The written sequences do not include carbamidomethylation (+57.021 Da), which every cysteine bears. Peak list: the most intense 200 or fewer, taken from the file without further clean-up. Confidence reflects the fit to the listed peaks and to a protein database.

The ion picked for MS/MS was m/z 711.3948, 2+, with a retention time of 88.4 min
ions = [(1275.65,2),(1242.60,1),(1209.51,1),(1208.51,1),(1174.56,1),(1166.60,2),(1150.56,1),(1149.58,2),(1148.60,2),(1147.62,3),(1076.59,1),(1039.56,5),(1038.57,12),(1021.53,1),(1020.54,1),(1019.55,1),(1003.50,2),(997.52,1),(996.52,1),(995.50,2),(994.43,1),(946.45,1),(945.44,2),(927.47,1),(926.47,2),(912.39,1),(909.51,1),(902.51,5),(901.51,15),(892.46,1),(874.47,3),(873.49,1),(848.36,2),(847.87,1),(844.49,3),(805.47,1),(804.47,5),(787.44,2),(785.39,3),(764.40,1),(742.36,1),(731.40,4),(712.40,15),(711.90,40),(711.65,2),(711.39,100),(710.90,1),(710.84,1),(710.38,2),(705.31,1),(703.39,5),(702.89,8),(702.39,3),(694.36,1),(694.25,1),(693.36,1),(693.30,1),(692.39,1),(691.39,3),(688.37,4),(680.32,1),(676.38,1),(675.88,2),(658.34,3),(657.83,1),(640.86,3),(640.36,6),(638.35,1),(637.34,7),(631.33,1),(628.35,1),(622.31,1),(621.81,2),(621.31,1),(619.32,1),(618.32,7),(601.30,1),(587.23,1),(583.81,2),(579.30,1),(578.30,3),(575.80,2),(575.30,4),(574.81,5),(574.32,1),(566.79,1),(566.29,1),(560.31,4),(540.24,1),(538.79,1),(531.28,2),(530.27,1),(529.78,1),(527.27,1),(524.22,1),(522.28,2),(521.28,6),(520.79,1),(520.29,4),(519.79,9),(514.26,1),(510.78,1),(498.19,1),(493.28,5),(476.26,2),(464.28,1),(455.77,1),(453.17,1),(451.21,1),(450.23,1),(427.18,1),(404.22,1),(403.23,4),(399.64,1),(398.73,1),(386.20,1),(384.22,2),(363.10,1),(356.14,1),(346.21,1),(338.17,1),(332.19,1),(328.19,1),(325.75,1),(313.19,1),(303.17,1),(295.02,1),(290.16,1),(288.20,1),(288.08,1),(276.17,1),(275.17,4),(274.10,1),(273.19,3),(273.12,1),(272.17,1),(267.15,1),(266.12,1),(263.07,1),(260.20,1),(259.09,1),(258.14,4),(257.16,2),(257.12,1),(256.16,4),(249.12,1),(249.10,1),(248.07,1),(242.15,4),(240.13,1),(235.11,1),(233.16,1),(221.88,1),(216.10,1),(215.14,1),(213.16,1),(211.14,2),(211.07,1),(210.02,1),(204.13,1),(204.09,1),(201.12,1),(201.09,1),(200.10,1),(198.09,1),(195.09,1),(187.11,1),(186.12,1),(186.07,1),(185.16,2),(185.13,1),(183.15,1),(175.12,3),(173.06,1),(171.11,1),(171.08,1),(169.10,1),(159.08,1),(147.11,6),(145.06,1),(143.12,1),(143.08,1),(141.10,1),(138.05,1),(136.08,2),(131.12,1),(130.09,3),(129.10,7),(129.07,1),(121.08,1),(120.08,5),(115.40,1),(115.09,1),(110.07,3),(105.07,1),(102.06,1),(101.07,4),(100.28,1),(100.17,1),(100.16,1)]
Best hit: AALQHGLLSQGAQK (confidence 99%)
Precursor error: -2.5 ppm
Share of listed intensity explained: 74%
Neutral mass: 1420.775 Da
Peak identities:
mz,ion
101.07,immonium Q
110.07,immonium H
115.09,a2
129.07,internal-GA
129.10,y1-H2O
130.09,y1-NH3
143.08,b2
143.12,internal-GL-CO
147.11,y1
171.11,internal-GL
185.13,internal-AL
195.09,internal-HG
198.09,internal-SQ-H2O
200.10,internal-AQ
201.12,internal-LS
216.10,internal-SQ
242.15,internal-LQ
256.16,b3
257.12,internal-QGA
257.16,y2-H2O
258.14,y2-NH3
266.12,internal-QH
273.12,internal-SQG
275.17,y2
313.19,internal-ALQ
346.21,y3
384.22,b4
386.20,y4-NH3
403.23,y4
493.28,a5
510.78,y10-H2O^2+
514.26,y5-NH3
519.79,y10^2+
520.29,y10^2+ M+1
520.79,y10^2+ M+2
521.28,b5
522.28,b5 M+1
529.78,b11-H2O^2+
531.28,y5
538.79,b11^2+
574.81,y11-H2O^2+
578.30,b6
583.81,y11^2+
601.30,y6-NH3
618.32,y6
619.32,y6 M+1
640.36,y12^2+
640.86,y12^2+ M+1
675.88,y13^2+
676.38,y13^2+ M+1
691.39,b7
692.39,b7 M+1
702.39,precursor-H2O^2+
702.89,precursor-NH3^2+
703.39,precursor-NH3^2+ M+1
711.39,precursor^2+
711.90,precursor^2+ M+1
712.40,precursor^2+ M+2
731.40,y7
787.44,b8-NH3
804.47,b8
805.47,b8 M+1
844.49,y8
873.49,b9-H2O
874.47,b9-NH3
901.51,y9
902.51,y9 M+1
1038.57,y10
1039.56,y10 M+1
1076.59,b11
1147.62,b12
1148.60,y11-H2O

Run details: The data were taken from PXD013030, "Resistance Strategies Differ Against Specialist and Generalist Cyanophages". Digestion of the proteins employed trypsin. Recorded with HCD fragmentation (instrument: Q Exactive).